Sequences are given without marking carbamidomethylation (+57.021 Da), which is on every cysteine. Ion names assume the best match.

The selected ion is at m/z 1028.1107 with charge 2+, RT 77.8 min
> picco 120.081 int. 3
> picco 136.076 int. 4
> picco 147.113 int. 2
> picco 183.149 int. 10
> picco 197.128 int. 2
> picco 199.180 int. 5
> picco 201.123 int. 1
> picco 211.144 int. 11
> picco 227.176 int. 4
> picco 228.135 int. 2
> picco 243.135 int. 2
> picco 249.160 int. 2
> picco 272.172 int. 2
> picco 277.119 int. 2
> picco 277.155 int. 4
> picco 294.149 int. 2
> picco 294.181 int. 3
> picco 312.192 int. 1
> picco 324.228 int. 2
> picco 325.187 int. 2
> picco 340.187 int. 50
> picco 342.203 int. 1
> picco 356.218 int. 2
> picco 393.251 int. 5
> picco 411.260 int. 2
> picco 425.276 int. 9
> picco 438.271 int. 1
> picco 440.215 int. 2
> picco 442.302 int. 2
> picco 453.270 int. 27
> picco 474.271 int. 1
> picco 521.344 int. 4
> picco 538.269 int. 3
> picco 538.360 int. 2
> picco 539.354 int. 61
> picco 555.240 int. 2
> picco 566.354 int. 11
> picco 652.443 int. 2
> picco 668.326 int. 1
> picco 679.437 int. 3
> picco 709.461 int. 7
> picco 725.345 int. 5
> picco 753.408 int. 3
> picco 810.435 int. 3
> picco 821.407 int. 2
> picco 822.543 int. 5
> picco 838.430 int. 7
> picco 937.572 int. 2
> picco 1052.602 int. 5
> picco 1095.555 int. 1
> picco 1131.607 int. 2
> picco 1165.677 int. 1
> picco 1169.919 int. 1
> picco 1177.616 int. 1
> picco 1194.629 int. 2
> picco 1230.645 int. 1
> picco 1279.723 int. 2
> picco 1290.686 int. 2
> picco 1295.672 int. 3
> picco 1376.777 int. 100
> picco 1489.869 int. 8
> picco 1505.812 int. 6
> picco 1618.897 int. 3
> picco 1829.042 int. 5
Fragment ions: y1 +K (147.113); y4 +PVV (442.302); y5 +P (539.354); y6 +L (652.443); y7 +G (709.461); y8 +L (822.543); y9 +D (937.572); y10 +D (1052.602); y11 +I (1165.677); y12 +N (1279.723); y13 +P (1376.777); y14 +I (1489.869); y15 +E (1618.897); y17 +PL (1829.042); b2 +II (227.176); b3 +P (324.228); b5 +LE (566.354); b6 +I (679.437); y4-NH3 (425.276); a2 (199.180); a5 (538.360); internal IP-CO (183.149); internal PV (197.128); internal IP (211.144); internal NI (228.135); internal LE (243.135); internal PPV (294.181); internal IPN (325.187); internal PLE (340.187); internal LEI (356.218); internal PPVV (393.251); internal IPNI (438.271); internal PNID (440.215); internal IPLE (453.270); internal PNIDD (555.240); internal PNIDDL (668.326)
Proposed sequence: IIPLEIPNIDDLGLPPVVK
Confidence: very strong
Molecular formula: C97H163N21O27
Calculated monoisotopic mass: 2054.2027 Da
Mass error: +2.0 ppm
Matched intensity: 84%
Bonds covered: 15 of 18
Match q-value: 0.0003
Measured neutral mass: 2054.207 Da
Residues the ladder does not order: P16-V18

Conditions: Digest: trypsin. The spectra were recorded on Orbitrap Exploris 480.